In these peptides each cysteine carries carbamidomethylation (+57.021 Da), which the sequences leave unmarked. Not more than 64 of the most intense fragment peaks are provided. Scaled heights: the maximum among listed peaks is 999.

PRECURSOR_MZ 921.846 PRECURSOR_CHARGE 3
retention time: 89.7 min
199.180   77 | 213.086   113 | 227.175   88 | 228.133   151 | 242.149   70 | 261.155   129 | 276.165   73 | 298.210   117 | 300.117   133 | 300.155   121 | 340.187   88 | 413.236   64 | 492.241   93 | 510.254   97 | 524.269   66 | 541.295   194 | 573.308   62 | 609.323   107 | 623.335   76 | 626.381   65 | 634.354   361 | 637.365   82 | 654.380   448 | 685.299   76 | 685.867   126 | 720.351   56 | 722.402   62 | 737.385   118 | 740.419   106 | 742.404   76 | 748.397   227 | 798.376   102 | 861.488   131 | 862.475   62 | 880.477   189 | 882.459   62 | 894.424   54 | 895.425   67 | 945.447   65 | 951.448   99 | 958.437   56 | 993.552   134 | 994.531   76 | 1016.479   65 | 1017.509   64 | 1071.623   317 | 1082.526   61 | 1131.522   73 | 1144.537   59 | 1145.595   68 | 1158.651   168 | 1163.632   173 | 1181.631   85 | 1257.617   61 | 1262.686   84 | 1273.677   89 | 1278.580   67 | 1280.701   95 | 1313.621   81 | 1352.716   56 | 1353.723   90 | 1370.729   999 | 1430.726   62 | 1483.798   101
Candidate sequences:
#1 LGELQIPEISTVLPDSPLLNPYLNK, probability 99%
PTMs: none
Chemical formula: C127H207N29O39
Explained intensity: 72%
Bonds covered: 16 of 24
From protein: Poly(A)-specific ribonuclease RNA-binding domain-containing protein (100123255, A0A7M7QH52)
Protein positions: 381-405
Protein's organism: Nasonia vitripennis
Observed mass: 2762.516 Da
Residues whose order the peaks leave open: L1-E3, P7-E8, S10-T11, P17-L18, P21-L23, N24-K25
Ions assigned: internal LL-CO 199.18 | internal PD 213.09 | internal LL 227.18 | internal LN 228.13 | internal LQ 242.15 | y(2) 261.16 | internal PDS 300.12 | b(3) 300.16 | internal IPE 340.19 | b(4) 413.24 | internal PDSPL 510.25 | b(5)-NH3 524.27 | b(5) 541.30 | internal PDSPLL 623.34 | a(6) 626.38 | y(5) 634.35 | b(6) 654.38 | y(12)(2+) 685.87 | y(13)(2+) 742.40 | y(6) 748.40 | y(7) 861.49 | b(8)-H2O 862.48 | b(8) 880.48 | b(9) 993.55 | y(9) 1071.62 | y(10) 1158.65 | b(11)-H2O 1163.63 | b(11) 1181.63 | b(12)-H2O 1262.69 | y(11) 1273.68 | b(12) 1280.70 | y(12)-H2O 1352.72 | y(12)-H2O+i 1353.72 | y(12) 1370.73 | y(13) 1483.80

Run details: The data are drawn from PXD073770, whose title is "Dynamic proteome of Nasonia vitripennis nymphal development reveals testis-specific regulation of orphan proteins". Origin (species): Nasonia vitripennis. Enzyme used for proteolysis: trypsin. Run on Q Exactive HF.